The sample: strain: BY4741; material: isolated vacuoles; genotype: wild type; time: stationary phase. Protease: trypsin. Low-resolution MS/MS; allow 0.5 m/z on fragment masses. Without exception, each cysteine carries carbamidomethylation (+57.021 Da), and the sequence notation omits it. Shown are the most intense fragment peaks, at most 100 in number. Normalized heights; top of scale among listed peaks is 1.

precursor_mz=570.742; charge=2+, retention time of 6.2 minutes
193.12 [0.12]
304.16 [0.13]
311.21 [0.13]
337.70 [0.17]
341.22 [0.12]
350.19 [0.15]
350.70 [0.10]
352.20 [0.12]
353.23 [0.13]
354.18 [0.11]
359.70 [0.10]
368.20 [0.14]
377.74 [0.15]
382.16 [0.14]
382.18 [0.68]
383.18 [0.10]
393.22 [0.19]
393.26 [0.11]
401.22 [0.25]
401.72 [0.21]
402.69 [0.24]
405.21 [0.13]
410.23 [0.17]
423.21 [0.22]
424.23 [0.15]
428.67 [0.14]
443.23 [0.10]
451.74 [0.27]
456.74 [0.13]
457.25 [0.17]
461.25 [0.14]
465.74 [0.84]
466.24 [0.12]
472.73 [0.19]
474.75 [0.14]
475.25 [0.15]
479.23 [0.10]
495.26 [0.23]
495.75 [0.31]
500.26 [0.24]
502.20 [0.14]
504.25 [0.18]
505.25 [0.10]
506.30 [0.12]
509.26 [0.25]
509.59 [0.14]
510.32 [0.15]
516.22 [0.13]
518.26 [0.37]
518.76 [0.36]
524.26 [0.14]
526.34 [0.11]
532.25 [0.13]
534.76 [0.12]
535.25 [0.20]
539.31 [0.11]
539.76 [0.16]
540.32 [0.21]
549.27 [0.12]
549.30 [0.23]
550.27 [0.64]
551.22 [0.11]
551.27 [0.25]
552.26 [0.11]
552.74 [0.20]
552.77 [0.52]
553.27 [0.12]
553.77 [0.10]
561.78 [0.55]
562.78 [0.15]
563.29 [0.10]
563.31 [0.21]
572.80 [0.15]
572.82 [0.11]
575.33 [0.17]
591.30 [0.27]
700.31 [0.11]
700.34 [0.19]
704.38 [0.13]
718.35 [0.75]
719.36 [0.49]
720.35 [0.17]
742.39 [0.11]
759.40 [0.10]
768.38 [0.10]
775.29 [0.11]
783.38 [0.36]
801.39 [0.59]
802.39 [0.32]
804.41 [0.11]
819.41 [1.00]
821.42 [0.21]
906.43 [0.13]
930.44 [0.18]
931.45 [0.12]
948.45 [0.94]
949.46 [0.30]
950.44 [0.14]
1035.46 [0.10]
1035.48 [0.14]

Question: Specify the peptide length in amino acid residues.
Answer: 11 residues.

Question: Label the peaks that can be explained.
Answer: 193.12 [y2+], 304.16 [y3-H2O+], 382.18 [b3+], 383.18 [b3+ iso1], 405.21 [y4-H2O+], 423.21 [y4+], 461.25 [b4-H2O+], 479.23 [b4+], 518.26 [b10++], 532.25 [b5-H2O+], 550.27 [b5+], 551.22 [b5+ iso1], 561.78 [precursor-H2O++], 591.30 [y6+], 700.34 [b7-H2O+], 718.35 [b7+], 759.40 [y8+], 801.39 [b8-H2O+], 802.39 [b8-H2O+ iso1], 819.41 [b8+], 930.44 [b9-H2O+], 931.45 [b9-H2O+ iso1], 948.45 [b9+], 949.46 [b9+ iso1], 1035.48 [b10+]

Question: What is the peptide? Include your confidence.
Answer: EDHPAPATESS [confident]

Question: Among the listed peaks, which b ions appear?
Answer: b3, b4, b5, b7, b8, b9 and b10.

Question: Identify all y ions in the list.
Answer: y2, y4, y6 and y8.

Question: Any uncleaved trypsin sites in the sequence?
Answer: There are none.